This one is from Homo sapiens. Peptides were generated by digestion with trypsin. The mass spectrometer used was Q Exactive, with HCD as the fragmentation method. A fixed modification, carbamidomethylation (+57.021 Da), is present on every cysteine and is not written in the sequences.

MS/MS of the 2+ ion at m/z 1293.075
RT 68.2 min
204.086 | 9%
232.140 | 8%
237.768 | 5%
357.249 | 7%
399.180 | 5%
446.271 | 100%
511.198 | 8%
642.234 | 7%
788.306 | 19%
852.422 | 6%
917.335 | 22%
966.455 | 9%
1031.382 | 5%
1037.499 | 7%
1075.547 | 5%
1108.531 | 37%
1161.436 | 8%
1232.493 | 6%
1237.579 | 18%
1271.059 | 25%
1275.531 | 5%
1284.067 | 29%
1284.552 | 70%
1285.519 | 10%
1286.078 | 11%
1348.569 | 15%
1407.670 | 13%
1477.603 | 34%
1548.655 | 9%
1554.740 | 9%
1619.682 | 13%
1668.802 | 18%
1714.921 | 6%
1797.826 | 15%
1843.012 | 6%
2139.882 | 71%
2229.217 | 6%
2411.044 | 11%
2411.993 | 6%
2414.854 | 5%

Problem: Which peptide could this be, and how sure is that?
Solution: [Gln->pyro-Glu]-QMREMEENFAVEAANYQDTIGR
Confidence: 99%

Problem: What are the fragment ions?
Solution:
mz,ion
232.140,y2
399.180,b3
446.271,y4
511.198,b4-17
642.234,b5-17
788.306,b6
852.422,y7
917.335,b7
966.455,y8
1031.382,b8
1037.499,y9
1108.531,y10
1161.436,b9-17
1232.493,b10-17
1237.579,y11
1284.067,precursor-18^2+
1284.552,precursor-17^2+
1348.569,b11
1407.670,y13
1477.603,b12
1548.655,b13
1554.740,y14
1619.682,b14
1668.802,y15
1797.826,y16
2139.882,b18
2411.044,b21

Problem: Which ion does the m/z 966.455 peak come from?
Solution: mz=966.455; ion=y8; description=the last 8 residues (NYQDTIGR), charge 1+

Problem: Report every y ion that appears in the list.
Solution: y2, y4, y7, y8, y9, y10, y11, y13, y14, y15 and y16.